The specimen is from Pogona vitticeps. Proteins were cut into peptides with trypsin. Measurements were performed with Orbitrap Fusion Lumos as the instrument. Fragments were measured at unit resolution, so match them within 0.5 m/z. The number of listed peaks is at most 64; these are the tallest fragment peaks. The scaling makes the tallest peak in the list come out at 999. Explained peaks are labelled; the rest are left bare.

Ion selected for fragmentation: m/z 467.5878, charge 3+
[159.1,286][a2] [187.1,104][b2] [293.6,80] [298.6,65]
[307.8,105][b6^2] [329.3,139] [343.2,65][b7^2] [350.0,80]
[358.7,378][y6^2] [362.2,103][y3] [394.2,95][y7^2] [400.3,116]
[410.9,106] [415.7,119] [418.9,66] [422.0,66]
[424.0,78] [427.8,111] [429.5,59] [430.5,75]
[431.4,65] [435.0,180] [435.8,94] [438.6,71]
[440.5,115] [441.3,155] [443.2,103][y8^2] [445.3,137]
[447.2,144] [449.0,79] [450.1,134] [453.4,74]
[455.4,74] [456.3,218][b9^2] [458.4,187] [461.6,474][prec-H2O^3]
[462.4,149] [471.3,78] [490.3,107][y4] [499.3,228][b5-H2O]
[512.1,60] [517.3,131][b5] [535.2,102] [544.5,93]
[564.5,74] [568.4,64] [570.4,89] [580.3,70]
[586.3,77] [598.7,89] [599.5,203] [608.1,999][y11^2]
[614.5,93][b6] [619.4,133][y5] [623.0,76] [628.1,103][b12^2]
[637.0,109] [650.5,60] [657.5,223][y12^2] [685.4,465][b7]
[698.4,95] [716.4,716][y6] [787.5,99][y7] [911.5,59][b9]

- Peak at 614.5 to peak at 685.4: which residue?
  They sit 70.9 apart, and that matches alanine (A) (residue mass 71.0).

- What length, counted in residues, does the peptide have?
  Length: 13 residues.

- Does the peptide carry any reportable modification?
  None to report.

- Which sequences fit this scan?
  SVSRSPAPEKSQK
ID confidence: 99%

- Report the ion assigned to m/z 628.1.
  The ion observed at m/z 628.1 is b12^2. It represents the first 12 residues (SVSRSPAPEKSQ), charge 2+.

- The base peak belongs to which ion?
  Ion: y11^2. m/z: 608.1. Corresponds to the last 11 residues (SRSPAPEKSQK), charge 2+.

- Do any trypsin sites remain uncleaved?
  2 left uncut: after R4 and K10.

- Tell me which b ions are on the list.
  b2, b5, b6, b7, b9 and b12.